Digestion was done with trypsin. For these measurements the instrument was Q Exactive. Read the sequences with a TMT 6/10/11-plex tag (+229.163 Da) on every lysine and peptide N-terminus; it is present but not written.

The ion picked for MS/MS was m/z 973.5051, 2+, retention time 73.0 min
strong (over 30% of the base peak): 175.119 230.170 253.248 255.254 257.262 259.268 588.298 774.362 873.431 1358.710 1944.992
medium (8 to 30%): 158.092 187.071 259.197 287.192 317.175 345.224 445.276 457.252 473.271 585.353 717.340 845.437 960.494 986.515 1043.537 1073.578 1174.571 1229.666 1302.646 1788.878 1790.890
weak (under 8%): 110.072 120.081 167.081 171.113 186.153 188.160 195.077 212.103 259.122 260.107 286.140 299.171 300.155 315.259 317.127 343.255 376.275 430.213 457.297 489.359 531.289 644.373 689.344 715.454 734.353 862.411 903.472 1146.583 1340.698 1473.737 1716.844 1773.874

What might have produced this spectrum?
GWDEGVLGMQLGEVAR
Reliability: almost certain, 99%

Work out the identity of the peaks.
mz,ion
158.092,y1-NH3
171.113,internal LG
175.119,y1
187.071,internal EG
230.170,tag ion
259.197,a1
260.107,internal MQ
286.140,internal EGV
287.192,b1
299.171,internal QLG
300.155,internal LGE
317.127,internal GMQ
345.224,y3
430.213,internal LGMQ
445.276,a2
473.271,b2
531.289,y5
588.298,b3
644.373,y6
689.344,a4
717.340,b4
774.362,b5
845.437,a6
873.431,b6
903.472,y8
960.494,y9
986.515,b7
1043.537,b8
1073.578,y10
1146.583,a9
1174.571,b9
1229.666,y12
1302.646,b10
1340.698,y13-H2O
1358.710,y13
1473.737,y14

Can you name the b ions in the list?
b1, b2, b3, b4, b5, b6, b7, b8, b9 and b10.

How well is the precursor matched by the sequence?
The deviation from the calculated m/z of 973.5038 is +1.3 ppm.